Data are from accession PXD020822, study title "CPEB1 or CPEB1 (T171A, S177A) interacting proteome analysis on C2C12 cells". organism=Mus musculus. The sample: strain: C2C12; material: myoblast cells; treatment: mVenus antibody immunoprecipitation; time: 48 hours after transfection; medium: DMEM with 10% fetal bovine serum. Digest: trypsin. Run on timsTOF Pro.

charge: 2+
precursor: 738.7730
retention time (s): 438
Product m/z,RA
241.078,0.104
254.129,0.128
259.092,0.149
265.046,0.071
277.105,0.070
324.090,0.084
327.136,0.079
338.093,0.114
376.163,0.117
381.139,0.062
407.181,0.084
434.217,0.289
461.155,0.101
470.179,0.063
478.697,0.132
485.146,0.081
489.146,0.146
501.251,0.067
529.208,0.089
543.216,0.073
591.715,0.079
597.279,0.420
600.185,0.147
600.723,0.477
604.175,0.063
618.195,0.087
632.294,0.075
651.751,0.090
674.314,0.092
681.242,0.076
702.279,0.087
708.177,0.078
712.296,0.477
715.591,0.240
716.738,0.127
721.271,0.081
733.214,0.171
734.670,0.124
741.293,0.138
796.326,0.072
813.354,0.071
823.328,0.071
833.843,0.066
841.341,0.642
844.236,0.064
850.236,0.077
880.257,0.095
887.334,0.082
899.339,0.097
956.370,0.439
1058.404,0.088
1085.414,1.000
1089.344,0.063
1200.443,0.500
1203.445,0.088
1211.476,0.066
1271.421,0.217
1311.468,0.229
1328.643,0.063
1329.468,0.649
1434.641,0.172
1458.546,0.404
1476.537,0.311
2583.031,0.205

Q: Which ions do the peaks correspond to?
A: y2 at 277.105; y7 at 880.257; b3 at 434.217; b4 at 597.279; b5 at 712.296; b6 at 841.341; b7 at 956.370; b7++ at 478.697; b8 at 1085.414; b8++ at 543.216; b9 at 1200.443; b9++ at 600.723; b10 at 1329.468; y2-H2O at 259.092; y5-H2O at 618.195; b2-NH3 at 254.129; b6-H2O at 823.328; b7-NH3++ at 470.179; b9-H2O++ at 591.715; b10-H2O at 1311.468; a6 at 813.354; prec at 1476.537; int DEDE at 489.146

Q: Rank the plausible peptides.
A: NRYYDEDEDEE [very high, 99%]

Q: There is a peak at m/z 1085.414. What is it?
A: mz=1085.414; ion=b8; description=the first 8 residues (NRYYDEDE), charge 1+

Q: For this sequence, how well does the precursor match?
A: Error in ppm: -0.7 (calculated m/z 738.7735).

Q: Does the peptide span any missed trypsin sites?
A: Missed after R2; count 1.